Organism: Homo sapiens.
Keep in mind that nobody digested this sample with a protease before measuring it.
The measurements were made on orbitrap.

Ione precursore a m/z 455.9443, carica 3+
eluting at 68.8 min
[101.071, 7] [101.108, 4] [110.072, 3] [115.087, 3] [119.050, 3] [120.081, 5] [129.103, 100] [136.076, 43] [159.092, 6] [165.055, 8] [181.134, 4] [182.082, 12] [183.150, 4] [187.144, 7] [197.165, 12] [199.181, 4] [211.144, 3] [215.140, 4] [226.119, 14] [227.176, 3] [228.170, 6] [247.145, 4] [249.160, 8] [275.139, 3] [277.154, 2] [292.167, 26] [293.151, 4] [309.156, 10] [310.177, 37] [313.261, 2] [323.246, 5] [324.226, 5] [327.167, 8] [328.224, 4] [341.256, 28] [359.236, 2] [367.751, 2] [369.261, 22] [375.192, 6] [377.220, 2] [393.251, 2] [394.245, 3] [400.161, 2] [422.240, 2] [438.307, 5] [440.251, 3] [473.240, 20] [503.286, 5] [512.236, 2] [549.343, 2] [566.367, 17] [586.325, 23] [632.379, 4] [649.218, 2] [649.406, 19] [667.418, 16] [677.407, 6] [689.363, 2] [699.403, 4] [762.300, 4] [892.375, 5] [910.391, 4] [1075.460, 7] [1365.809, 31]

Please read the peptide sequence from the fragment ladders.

Precursor at m/z 455.9443 and 3+, hence neutral mass 1364.811 Da.

y series, C-terminal end first, starting from the mass of water plus a proton (19.018):
y1 182.082: +163.064 = Y
y2 310.177: +128.095 = K
y3 473.240: +163.063 = Y
y4 586.325: +113.085 = L/I
y5 699.403: +113.078 = L/I
What remains between the final y ion and the whole peptide (MH+)? 666.42 = a gap that this step does not resolve

b series, read from the N-terminus, beginning at a proton (1.007):
b2 228.170: +227.163 = maybe K + V; order not shown
b3 341.256: +113.086 = L/I
b4 438.307: +97.051 = P
b5 566.367: +128.060 = Q
b6 667.418: +101.051 = T

Reading, N- to C-terminus: [227.163 Da]LPQTLLYKY (unresolved stretches are given as masses). Leu and Ile weigh the same, so both are written L.

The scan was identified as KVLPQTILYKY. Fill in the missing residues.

KV accounts for the 227.163 gap (calc. 227.163).
Its calculated mass is 1364.807 Da, and the precursor gives 1364.811.

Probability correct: 99%
Ion assignments: 101.07 is immonium Q, 101.11 is a1, 136.08 is immonium Y, 182.08 is y1, 187.14 is internal TI-CO, 199.18 is internal IL-CO, 211.14 is b2-NH3, 215.14 is internal TI, 226.12 is internal PQ, 227.18 is internal IL, 228.17 is b2, 249.16 is internal LY-CO, 277.15 is internal LY, 292.17 is y2-H2O, 293.15 is y2-NH3, 309.16 is internal PQT-H2O, 310.18 is y2, 313.26 is a3, 323.25 is b3-H2O, 324.23 is b3-NH3, 327.17 is internal PQT, 328.22 is internal TIL, 341.26 is b3, 438.31 is b4, 440.25 is internal LPQT, 473.24 is y3, 549.34 is b5-NH3, 566.37 is b5, 586.33 is y4, 649.41 is b6-H2O, 667.42 is b6, 699.40 is y5, 1365.81 is p